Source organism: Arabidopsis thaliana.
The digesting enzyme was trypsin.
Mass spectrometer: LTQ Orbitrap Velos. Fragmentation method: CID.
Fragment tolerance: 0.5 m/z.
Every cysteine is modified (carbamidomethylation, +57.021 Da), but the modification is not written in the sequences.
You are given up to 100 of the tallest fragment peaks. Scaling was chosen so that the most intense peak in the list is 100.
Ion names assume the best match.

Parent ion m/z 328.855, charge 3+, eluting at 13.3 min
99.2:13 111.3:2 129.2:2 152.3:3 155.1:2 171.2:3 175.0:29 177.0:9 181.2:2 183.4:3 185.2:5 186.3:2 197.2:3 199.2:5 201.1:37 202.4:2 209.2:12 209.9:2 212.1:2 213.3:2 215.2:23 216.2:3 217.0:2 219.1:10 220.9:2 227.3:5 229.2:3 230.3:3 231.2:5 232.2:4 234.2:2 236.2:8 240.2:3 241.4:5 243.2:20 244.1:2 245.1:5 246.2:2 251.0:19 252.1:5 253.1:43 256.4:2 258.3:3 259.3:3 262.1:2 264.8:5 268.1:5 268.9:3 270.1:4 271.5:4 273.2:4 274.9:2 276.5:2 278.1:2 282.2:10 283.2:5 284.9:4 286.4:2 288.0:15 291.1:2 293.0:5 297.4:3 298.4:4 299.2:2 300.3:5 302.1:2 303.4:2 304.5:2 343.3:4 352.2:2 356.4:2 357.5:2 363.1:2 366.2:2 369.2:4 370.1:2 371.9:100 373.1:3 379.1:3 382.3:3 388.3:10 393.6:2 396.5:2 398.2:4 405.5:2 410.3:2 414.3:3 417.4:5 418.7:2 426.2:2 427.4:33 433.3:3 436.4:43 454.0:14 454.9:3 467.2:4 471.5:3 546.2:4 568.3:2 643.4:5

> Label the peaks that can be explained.
y1 = 175.0, y3^2+ or y5-H2O^3+ = 209.2, a2 or y5^3+ = 215.2, b2 = 243.2, y6^2+ = 371.9, y3 = 417.4, y7-H2O^2+ = 427.4, y7^2+ = 436.4, b5 = 568.3, y5 = 643.4

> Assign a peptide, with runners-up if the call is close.
LEVPENKR, probability 99%

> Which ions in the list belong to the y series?
y1, y3, y5, y6 and y7.

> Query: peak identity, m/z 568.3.
Identity of m/z 568.3: b5 - the first 5 residues (LEVPE), charge 1+.

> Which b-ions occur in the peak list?
b2 and b5.

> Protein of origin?
Large ribosomal subunit protein bL19cz (At4g17560, Q8W463), residues 145 to 152 (not unique: other genes encoding it, 4).